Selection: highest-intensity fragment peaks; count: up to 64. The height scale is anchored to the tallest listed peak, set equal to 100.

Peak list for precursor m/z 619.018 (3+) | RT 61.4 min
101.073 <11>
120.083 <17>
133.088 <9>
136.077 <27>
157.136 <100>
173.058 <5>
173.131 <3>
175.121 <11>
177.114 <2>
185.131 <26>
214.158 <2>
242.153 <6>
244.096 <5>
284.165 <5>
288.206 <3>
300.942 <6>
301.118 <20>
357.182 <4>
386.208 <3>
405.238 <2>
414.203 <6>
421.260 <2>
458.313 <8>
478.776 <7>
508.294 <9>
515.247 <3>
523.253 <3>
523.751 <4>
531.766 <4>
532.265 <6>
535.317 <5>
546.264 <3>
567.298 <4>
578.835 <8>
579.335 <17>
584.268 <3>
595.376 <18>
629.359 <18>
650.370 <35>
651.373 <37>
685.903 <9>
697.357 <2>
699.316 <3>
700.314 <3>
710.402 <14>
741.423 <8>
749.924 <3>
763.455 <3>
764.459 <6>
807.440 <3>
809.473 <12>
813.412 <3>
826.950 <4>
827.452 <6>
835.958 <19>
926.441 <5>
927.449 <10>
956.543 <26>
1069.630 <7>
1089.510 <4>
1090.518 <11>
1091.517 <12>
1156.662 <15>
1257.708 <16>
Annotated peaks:
mz,ion
175.121,y1
288.206,y2
458.313,y4
595.376,y5
710.402,y6
809.473,y7
405.238,y7++
956.543,y8
478.776,y8++
1069.630,y9
535.317,y9++
1156.662,y10
578.835,y10++
1257.708,y11
629.359,y11++
685.903,y12++
807.440,y14++
835.958,y15++
185.131,b2
242.153,b3
357.182,b4
741.423,y13-NH3++
826.950,y15-H2O++
827.452,y15-NH3++
157.136,a2
214.158,a3
173.058,int. GD
244.096,int. DQ
301.118,int. GDQ
414.203,int. IGDQ
101.073,Q immonium
120.083,F immonium
Potential peptides:
- AIGDQLTSIFVDHGLLR (prob. 99%)
Mods: none | Elemental formula: C83H135N23O25 | Calculated mass: 1853.9999 Da | Bond coverage: 14 of 16 | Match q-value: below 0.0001 | Order taken from the database: A1-I2, G14-L15
Likely interfering peptide: FGLDHEINYIAASFVR (3+), giving y3 421.260, y4 508.294, y5 579.335, y6 650.370, b6 699.316, y7 763.455, b9 1089.510

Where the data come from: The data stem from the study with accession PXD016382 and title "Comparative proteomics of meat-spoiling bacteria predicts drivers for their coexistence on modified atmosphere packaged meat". Conditions of this sample: material: bacterial cells; medium: meat simulation medium; time: exponential growth phase. The proteins were cleaved with trypsin. MS instrument: Q Exactive HF-X | fragmentation: HCD.